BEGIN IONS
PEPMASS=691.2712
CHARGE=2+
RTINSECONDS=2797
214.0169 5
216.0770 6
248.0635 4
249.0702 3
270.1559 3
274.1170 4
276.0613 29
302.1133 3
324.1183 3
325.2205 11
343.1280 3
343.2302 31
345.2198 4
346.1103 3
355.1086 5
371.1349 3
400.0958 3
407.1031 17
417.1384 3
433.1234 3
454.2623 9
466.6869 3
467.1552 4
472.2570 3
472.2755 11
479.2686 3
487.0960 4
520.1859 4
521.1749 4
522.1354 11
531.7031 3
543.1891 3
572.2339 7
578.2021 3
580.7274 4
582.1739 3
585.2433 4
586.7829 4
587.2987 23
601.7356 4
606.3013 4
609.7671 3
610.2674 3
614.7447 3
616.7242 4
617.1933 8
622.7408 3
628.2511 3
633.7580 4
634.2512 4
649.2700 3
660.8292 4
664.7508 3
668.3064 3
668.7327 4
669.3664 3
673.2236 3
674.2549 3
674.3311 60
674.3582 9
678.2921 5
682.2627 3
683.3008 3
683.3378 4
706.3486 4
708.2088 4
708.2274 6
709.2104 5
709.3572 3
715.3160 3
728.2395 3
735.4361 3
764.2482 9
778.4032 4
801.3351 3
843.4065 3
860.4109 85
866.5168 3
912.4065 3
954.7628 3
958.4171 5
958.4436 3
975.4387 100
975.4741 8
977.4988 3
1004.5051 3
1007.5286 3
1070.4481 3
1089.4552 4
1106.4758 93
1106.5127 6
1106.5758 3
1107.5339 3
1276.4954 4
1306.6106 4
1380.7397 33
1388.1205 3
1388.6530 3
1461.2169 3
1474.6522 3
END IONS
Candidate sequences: {"DC[Carbamidomethyl]MDWSDEPVK": "secure, 99%"}
Modified residues: carbamidomethylation on C2
Chemical formula: C57H84N14O22S2
Precursor error: -3.4 ppm
Share of listed intensity explained: 61%
Protein: Low-density lipoprotein receptor-like (ldlrb, A0A8D0DDB6)
Stretches of unproven order: P9-K11
Fragment annotation:
ion	m/z
internal-WS	274.1170
b2	276.0613
internal-DW	302.1133
y3-H2O	325.2205
y3	343.2302
b3	407.1031
y4-H2O	454.2623
y4	472.2755
internal-MDWS	520.1859
b4	522.1354
y5	587.2987
y10++	633.7580
y6	674.3311
p-H2O++	682.2627
b5	708.2088
y7	860.4109
y8-NH3	958.4171
y8	975.4387
y9-NH3	1089.4552
y9	1106.4758

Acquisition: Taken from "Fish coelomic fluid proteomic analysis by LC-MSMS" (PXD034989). Proteolysis was carried out with trypsin. The data come from timsTOF Pro.